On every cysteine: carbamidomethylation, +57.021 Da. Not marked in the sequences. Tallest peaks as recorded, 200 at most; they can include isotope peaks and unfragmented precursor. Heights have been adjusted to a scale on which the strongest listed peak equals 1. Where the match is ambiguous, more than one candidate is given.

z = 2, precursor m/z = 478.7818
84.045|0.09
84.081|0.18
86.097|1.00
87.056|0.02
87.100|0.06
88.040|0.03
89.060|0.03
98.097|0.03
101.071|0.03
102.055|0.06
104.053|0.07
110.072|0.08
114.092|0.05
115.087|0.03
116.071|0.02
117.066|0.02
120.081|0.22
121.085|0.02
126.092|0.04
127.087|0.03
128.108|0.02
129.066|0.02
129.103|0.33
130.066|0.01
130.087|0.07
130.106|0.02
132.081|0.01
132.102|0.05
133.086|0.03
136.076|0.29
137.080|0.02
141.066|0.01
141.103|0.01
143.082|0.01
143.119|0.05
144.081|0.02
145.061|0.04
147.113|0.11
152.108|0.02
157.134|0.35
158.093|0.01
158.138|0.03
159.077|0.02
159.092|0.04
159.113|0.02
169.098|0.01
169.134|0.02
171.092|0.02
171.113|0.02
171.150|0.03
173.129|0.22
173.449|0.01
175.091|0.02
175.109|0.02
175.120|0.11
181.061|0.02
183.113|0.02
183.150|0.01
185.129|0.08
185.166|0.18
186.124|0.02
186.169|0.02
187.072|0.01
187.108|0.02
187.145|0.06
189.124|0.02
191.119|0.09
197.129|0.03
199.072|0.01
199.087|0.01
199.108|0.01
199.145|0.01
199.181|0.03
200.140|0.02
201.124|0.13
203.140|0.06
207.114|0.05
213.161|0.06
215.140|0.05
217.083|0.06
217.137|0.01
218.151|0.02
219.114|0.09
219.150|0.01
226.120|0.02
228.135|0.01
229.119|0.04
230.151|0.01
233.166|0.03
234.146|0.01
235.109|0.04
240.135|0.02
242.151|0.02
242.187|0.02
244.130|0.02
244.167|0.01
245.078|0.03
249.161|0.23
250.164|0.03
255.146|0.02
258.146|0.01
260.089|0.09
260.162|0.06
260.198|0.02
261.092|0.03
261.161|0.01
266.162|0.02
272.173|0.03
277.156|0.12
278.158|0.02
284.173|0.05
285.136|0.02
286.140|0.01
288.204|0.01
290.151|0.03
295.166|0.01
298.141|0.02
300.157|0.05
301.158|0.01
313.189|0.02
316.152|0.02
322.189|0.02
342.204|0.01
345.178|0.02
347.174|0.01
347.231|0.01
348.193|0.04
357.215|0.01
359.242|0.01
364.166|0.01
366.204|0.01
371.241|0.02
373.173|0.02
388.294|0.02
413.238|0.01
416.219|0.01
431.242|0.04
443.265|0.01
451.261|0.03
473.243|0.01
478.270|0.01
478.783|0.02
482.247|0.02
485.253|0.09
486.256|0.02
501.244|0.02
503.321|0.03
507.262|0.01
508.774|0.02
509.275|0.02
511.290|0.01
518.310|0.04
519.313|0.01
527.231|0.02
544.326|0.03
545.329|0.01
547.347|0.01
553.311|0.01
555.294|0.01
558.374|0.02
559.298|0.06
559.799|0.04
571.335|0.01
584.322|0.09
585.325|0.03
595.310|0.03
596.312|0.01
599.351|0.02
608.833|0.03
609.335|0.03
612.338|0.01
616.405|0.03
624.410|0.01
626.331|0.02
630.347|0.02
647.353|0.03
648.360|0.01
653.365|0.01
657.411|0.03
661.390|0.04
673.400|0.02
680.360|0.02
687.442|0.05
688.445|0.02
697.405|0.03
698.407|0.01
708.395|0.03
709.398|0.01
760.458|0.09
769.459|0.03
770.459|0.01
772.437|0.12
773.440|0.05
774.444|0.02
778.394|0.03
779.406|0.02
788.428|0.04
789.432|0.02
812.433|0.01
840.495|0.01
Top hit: AIDLIFHK
Confidence: firm
Modifications: none; Precursor error: -0.1 ppm; Share of listed intensity explained: 36%; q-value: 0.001
Fragment ions:
mz,ion
84.081,immonium K-NH3
86.097,immonium L/I
87.100,immonium L/I 13C
88.040,immonium D
110.072,immonium H
120.081,immonium F
121.085,immonium F 13C
129.103,y1-H2O
130.087,y1-NH3
130.106,y1-H2O 13C
147.113,y1
157.134,a2
158.138,a2 13C
185.129,b2
266.162,y2-H2O
284.173,y2
300.157,b3
301.158,b3 13C
342.204,int(IDL)
413.238,b4
431.242,y3
443.265,y7++
478.783,parent++
544.326,y4
545.329,y4 13C
657.411,y5
673.400,b6
772.437,y6
773.440,y6 13C
774.444,y6 13C2
Probable second peptide in the scan: SGDLVYFR (2+), giving b2 145.061, y1 175.120, b3 260.089, y2 322.189, b4 373.173, y3 485.253, y4 584.322, y5 697.405, y6 812.433

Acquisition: Proteolytic enzyme: trypsin. Instrument = Orbitrap Fusion Lumos; fragmentation = HCD.